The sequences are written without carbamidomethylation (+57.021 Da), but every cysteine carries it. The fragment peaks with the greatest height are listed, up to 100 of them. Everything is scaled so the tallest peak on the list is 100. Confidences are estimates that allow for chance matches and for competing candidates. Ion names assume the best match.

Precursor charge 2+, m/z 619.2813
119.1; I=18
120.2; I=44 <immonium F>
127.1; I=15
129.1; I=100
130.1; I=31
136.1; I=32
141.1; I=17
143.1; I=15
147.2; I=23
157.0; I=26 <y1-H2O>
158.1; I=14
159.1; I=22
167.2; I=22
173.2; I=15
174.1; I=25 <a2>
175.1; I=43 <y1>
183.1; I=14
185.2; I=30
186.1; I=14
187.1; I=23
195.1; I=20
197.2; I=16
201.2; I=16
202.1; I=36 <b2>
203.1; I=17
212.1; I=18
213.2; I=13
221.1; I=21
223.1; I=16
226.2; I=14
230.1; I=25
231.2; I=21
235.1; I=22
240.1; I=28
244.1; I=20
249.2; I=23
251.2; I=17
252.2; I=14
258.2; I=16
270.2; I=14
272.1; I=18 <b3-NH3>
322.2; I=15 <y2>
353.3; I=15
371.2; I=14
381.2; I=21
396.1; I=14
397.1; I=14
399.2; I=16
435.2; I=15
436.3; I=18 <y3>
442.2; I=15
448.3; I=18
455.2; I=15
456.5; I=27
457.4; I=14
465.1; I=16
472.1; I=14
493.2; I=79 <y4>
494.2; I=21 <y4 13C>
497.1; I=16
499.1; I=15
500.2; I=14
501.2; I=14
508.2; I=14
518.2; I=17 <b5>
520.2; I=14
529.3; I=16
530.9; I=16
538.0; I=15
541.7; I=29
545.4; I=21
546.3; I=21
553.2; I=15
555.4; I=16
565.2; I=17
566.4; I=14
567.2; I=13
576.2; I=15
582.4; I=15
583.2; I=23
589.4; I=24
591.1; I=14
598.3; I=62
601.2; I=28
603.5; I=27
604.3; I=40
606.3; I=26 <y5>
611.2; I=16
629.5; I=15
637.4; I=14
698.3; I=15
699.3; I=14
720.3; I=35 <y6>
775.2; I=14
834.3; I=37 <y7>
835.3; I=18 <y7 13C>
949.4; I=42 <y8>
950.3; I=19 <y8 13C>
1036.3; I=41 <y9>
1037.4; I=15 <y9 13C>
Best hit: NSSN(deam)NNIGNFR (55%); or NSSNN(deam)NIGNFR (35%); or N(deam)SSNNNIGNFR (5%)
The site of the modification is ambiguous.

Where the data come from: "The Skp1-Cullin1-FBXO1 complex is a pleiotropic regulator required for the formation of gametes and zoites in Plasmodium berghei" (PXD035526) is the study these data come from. Biological source: Plasmodium berghei anka. Sample details: strain: ANKA; extract: anti-HA co-immunoprecipitation. Expect fragment mass errors of up to 0.5 m/z.